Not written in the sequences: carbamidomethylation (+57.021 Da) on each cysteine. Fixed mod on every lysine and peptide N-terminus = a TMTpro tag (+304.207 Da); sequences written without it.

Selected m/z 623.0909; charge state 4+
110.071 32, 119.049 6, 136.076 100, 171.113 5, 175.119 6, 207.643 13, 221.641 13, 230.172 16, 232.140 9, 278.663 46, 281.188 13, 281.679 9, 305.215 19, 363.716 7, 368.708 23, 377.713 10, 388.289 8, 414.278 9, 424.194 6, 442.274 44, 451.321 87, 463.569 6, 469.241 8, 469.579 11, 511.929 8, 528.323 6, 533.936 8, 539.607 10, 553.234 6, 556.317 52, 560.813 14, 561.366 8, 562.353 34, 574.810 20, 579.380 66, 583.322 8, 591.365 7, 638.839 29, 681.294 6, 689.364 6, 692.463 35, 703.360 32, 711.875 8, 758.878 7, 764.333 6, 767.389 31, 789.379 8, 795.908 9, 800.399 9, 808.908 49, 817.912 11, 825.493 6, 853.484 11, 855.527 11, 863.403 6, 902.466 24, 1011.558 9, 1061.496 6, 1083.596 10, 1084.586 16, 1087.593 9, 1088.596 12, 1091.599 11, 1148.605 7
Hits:
- HNPTVTGHQEQTYLQK (confident, 99%)
PTMs: only the fixed ones
Formula: C97[13C]14H175N27[15N]4O33
Theoretical neutral mass: 2488.3320 Da
Error: +1.0 ppm
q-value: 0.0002
Measured neutral mass: 2488.334 Da
Annotated peaks:
110.071 32 = imm(H), 119.049 6 = ?, 136.076 100 = imm(Y), 171.113 5 = ?, 175.119 6 = ?, 207.643 13 = ?, 221.641 13 = b1++, 230.172 16 = ?, 232.140 9 = ?, 278.663 46 = b2++, 281.188 13 = ?, 281.679 9 = y2-NH3++, 305.215 19 = intact tag, 363.716 7 = ?, 368.708 23 = b4-H2O++, 377.713 10 = b4++, 388.289 8 = ?, 414.278 9 = a1, 424.194 6 = int. TGHQ, 442.274 44 = b1, 451.321 87 = y1, 463.569 6 = ?, 469.241 8 = b10+++, 469.579 11 = b10+++ M+1, 511.929 8 = b11+++, 528.323 6 = a2, 533.936 8 = ?, 539.607 10 = ?, 553.234 6 = ?, 556.317 52 = b2, 560.813 14 = ?, 561.366 8 = y2-H2O, 562.353 34 = y2-NH3, 574.810 20 = b8++, 579.380 66 = y2, 583.322 8 = ?, 591.365 7 = ?, 638.839 29 = b9++, 681.294 6 = ?, 689.364 6 = ?, 692.463 35 = y3, 703.360 32 = b10++, 711.875 8 = ?, 758.878 7 = b11-NH3++, 764.333 6 = ?, 767.389 31 = b11++, 789.379 8 = ?, 795.908 9 = ?, 800.399 9 = ?, 808.908 49 = b12-H2O++, 817.912 11 = b12++, 825.493 6 = a5, 853.484 11 = b5, 855.527 11 = y4, 863.403 6 = ?, 902.466 24 = ?, 1011.558 9 = b7, 1061.496 6 = ?, 1083.596 10 = ?, 1084.586 16 = ?, 1087.593 9 = ?, 1088.596 12 = ?, 1091.599 11 = ?, 1148.605 7 = b8

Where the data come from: In terms of species, the sample is from Homo sapiens. Conditions of this sample: material: cells. The protein sample was treated with trypsin for digestion. Peptides were fragmented with HCD.